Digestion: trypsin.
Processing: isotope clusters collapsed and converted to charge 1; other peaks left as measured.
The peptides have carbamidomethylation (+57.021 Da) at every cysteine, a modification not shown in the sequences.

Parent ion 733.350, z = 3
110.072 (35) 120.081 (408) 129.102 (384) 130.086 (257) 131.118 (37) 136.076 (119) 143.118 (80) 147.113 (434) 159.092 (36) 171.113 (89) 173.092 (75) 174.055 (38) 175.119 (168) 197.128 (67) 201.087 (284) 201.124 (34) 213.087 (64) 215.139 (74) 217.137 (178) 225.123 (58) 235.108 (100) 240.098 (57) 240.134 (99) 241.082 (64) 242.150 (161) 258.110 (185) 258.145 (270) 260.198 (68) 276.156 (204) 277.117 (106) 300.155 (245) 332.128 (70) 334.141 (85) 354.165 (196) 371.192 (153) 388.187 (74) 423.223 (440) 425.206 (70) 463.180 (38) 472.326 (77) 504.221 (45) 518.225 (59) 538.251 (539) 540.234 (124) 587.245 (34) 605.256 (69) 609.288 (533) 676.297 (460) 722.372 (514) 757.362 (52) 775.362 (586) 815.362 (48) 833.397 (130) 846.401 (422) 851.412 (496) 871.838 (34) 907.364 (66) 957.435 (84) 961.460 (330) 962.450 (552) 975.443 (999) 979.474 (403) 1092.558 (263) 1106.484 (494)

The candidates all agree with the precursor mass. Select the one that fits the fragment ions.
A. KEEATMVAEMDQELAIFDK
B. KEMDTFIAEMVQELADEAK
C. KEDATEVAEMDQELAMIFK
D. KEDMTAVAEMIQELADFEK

Option: D; peptide: KEDMTAVAEMIQELADFEK.

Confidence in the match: secure
Ion assignments: b9 (975.443), b7 (775.362), y8-NH3 (962.450), y4 (538.251), y5 (609.288), y6 (722.372), y7 (851.412), b10 (1106.484), b6 (676.297), y3 (423.223), y1 (147.113), b8 (846.401), immonium F (120.081), y8 (979.474), y1-H2O (129.102), y8-H2O (961.460), int(AE) (201.087), b2 (258.145), y9 (1092.558), y1-NH3 (130.086), int(VAE) (300.155), y2 (276.156), int(QE) (258.110), int(IQ) (242.150), int(IQE) (371.192), y7-H2O (833.397), int(FE) (277.117), b2-H2O (240.134), int(AV) (171.113), int(ADF) (334.141), b9-H2O (957.435), int(AV-CO) (143.118), int(TA) (173.092), b7^2 (388.187), int(AEM) (332.128), b5 (605.256), int(QE-H2O) (240.098), b7-H2O (757.362), int(ADFE) (463.180), b5-H2O (587.245)